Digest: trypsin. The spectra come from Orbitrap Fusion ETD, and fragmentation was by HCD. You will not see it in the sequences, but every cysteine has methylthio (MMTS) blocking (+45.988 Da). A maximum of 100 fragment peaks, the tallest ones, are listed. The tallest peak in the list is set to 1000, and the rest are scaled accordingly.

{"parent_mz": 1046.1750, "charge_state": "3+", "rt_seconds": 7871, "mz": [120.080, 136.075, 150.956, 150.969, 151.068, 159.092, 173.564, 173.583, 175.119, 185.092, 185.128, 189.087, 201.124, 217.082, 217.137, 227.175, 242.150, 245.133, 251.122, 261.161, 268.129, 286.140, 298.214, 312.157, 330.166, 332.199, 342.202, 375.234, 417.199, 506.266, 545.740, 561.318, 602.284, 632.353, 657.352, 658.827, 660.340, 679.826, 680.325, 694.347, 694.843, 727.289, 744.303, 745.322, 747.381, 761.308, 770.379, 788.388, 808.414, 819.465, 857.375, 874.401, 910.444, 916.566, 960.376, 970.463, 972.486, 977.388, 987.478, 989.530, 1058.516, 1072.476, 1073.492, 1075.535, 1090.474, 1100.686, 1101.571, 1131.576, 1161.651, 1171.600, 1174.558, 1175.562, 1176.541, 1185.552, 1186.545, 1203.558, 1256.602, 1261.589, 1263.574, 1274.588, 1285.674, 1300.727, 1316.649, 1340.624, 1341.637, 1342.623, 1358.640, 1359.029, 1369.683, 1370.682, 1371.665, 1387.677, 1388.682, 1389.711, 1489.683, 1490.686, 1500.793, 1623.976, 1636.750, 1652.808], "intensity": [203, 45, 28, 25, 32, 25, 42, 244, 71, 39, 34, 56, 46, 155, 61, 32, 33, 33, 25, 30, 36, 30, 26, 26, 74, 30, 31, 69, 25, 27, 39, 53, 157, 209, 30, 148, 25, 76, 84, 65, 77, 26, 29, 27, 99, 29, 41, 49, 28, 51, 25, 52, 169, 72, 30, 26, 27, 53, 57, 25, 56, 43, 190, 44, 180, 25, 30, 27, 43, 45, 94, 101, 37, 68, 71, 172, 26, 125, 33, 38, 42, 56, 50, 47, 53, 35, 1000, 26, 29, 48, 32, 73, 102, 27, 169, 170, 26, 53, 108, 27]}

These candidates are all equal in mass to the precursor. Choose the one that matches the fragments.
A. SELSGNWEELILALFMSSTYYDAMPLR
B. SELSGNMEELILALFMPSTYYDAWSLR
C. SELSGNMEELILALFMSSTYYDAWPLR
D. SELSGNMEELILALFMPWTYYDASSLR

B, that is, SELSGNMEELILALFMPSTYYDAWSLR.

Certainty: almost certain
Peak identities: 120.080 imm(F) | 136.075 imm(Y) | 159.092 imm(W) | 175.119 y1 | 185.092 internal PS | 185.128 internal LA | 189.087 a2 | 201.124 internal LS | 217.082 b2 | 227.175 internal LI | 261.161 internal LF | 268.129 internal PST-H2O | 286.140 internal PST | 298.214 internal ILA | 312.157 b3-H2O | 330.166 b3 | 332.199 internal ALF | 375.234 y3 | 417.199 b4 | 561.318 y4 | 632.353 y5 | 679.826 y11 2+ | 680.325 y11 2+ isotope | 747.381 y6 | 910.444 y7 | 977.388 b9 | 1090.474 b10 | 1174.558 y9 | 1175.562 a11 | 1185.552 b11-H2O | 1186.545 b11-H2O isotope | 1203.558 b11 | 1261.589 y10 | 1316.649 b12 | 1340.624 y11-H2O | 1341.637 y11-H2O isotope | 1358.640 y11 | 1369.683 b13-H2O | 1370.682 b13-H2O isotope | 1387.677 b13 | 1388.682 b13 isotope | 1489.683 y12 | 1490.686 y12 isotope | 1636.750 y13